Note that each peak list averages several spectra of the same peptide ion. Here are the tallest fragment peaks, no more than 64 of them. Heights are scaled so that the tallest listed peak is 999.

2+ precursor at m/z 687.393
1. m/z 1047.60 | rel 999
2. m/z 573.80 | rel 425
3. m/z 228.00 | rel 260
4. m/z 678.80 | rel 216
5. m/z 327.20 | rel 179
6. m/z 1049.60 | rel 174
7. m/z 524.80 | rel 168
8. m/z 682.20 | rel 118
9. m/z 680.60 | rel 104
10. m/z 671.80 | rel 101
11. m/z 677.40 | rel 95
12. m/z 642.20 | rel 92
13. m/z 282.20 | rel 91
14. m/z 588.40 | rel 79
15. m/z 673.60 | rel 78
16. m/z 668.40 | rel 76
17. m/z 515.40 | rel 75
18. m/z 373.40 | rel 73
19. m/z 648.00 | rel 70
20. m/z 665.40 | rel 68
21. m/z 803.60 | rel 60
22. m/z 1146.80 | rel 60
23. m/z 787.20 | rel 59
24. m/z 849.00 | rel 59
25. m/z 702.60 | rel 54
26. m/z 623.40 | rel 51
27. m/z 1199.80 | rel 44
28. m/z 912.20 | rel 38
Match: LNVPFTDTLVVR
Est. probability: 99%
Mods: none | Calculated mass: 1372.7715 Da | Explained intensity: 62% | Backbone bonds with an ion: 6 of 11 | Residues the ladder does not order: L1-N2, P4-F5, D7-L9
Peak assignments: 228.00 = b2, 327.20 = b3, 373.40 = y3, 515.40 = y9-H2O^2, 573.80 = y10^2, 678.80 = parent-H2O^2, 702.60 = y6, 803.60 = y7, 1047.60 = y9, 1146.80 = y10, 1199.80 = b11

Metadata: The sample originates from Danio rerio. The data were collected using CID fragmentation. Fragment masses are of low resolution, good to about 0.5 m/z.